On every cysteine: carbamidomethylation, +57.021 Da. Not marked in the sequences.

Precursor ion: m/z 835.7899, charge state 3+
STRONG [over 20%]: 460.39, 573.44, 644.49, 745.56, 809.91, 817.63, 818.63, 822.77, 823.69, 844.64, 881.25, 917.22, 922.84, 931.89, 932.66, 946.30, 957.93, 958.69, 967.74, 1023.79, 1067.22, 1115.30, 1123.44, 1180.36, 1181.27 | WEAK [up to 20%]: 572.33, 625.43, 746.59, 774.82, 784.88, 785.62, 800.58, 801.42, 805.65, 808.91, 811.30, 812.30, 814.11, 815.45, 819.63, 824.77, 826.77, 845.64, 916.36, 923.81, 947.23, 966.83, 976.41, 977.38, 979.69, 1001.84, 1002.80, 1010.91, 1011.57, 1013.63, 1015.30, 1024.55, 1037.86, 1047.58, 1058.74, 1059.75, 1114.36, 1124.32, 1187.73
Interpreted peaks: 460.39 = y4; 572.33 = b6; 573.44 = y5; 644.49 = y6; 745.56 = y7; 746.59 = y7 13C; 801.42 = a9; 844.64 = y8; 845.64 = y8 13C; 881.25 = b18++; 931.89 = b19++ or y18++; 967.74 = y19++; 976.41 = b10; 1023.79 = b21++; 1047.58 = b11; 1058.74 = y10; 1067.22 = b22++; 1180.36 = b24++; 1187.73 = y11
Likeliest peptide: AVQDASAGEFASAIETLVTAISLIK
Confidence in the match: confident
Modifications: none; Monoisotopic mass: 2504.3374 Da; Precursor error: +4.2 ppm; Bonds covered: 12 of 24; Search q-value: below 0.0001; Order not shown by the fragments: A1-S6, A7-F10, S12-I14, T16-L17

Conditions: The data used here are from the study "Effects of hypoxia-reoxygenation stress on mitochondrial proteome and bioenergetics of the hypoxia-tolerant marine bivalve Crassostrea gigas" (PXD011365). Sample organism: Magallana gigas. Recorded for this sample: material: gill mitochondria; extract: phosphoprotein-enriched mitochondrial proteins. The digesting enzyme was trypsin. Low-resolution MS/MS; allow 0.5 m/z on fragment masses.